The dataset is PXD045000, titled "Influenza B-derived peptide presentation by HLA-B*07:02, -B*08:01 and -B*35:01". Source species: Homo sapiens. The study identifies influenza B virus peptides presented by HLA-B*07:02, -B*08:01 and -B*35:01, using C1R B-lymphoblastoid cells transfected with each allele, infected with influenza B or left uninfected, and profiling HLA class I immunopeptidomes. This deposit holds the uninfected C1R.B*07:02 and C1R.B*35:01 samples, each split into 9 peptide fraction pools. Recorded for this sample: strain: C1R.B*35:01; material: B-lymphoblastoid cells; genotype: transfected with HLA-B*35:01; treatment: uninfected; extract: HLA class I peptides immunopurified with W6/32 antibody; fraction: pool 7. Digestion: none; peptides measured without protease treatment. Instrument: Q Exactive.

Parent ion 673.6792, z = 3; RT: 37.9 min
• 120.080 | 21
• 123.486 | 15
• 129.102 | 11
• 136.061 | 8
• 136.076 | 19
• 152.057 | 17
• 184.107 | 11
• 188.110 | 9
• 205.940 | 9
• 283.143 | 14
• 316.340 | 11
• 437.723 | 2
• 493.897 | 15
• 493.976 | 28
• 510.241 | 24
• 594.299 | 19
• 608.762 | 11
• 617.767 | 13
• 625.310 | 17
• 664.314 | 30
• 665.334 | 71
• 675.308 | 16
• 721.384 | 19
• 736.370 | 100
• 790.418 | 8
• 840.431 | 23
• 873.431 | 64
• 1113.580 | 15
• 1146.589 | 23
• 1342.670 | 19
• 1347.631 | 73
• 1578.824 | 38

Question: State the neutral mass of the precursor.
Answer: 2018.016 Da, found by subtracting 1.00728 from the m/z and multiplying the difference by 3.

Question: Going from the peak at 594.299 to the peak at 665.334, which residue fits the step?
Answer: Spacing 71.035 -> alanine (A), residue mass 71.037.

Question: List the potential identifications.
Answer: NPQTHVIENLHAAAYRNA
Confidence: confident, 99%
Alternatives: n/a

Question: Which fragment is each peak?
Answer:
594.299 y5
665.334 y6
736.370 y7
873.431 y8
1342.670 y12
721.384 y13 2+
1578.824 y14
840.431 y15 2+
790.418 b7
1146.589 b10
184.107 a2
136.076 imm(Y)

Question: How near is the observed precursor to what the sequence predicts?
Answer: Referenced to the computed m/z of 673.6767, the error is +3.7 ppm.

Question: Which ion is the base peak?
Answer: The peak at m/z 736.370 belongs to y7, i.e. the last 7 residues (AAAYRNA), charge 1+.

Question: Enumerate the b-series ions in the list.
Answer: b7 and b10.

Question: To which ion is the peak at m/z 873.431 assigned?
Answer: The identity of the m/z 873.431 peak is y8: the last 8 residues (HAAAYRNA), charge 1+.